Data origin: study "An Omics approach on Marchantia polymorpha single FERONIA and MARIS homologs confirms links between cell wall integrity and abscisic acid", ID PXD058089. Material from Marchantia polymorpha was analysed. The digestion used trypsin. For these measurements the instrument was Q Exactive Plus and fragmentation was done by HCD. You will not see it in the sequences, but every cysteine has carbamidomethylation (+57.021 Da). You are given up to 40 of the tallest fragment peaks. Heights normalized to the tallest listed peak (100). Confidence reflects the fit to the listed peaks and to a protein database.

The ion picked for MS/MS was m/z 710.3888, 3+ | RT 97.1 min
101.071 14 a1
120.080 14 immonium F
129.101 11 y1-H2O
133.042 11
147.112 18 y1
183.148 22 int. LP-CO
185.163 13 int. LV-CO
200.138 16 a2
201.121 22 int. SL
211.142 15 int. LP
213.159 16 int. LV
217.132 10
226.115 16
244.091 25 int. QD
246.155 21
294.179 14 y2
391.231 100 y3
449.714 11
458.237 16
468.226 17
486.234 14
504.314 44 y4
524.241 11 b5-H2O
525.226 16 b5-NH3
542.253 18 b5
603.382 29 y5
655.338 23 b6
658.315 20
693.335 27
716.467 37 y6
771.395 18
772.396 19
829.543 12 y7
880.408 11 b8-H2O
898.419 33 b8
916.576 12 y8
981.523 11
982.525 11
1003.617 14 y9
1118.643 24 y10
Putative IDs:
  QVAQDIQDLDSSLLVLPFK (confidence 0.99)
PTMs: none; Error: +1.4 ppm; Bond coverage: 13 of 18; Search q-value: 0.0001; Protein: AB hydrolase-1 domain-containing protein (AXG93_4225s1090, A0A176WU22); Protein positions: 201-219; Neutral mass: 2128.145 Da